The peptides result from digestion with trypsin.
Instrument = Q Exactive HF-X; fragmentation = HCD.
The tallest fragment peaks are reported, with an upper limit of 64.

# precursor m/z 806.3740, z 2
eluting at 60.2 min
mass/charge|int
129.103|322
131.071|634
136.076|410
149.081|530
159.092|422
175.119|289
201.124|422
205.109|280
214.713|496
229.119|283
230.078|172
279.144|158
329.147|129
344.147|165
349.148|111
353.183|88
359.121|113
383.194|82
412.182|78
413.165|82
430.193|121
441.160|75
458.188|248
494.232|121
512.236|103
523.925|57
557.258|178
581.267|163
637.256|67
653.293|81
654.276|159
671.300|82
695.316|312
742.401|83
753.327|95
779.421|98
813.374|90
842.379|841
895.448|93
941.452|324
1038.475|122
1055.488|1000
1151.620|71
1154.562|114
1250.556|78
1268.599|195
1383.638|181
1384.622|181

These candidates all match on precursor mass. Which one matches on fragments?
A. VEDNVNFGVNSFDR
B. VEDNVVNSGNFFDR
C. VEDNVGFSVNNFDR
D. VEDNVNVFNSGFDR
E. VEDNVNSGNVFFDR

Option D: VEDNVNVFNSGFDR. Compare the matched b and y ions: 11 for A, 10 for B, 9 for C, 15 for D and 11 for E.

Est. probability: 99%
What each peak is:
ion	m/z
y1	175.119
a2	201.124
b2	229.119
int DN	230.078
int DNV	329.147
b3	344.147
int FNS	349.148
int EDN	359.121
a4	430.193
b4-NH3	441.160
b4	458.188
y4	494.232
b5	557.258
y5	581.267
b6-H2O	653.293
b6-NH3	654.276
b6	671.300
y6	695.316
y7	842.379
y8	941.452
y9-NH3	1038.475
y9	1055.488
y10	1154.562
y11	1268.599
y12	1383.638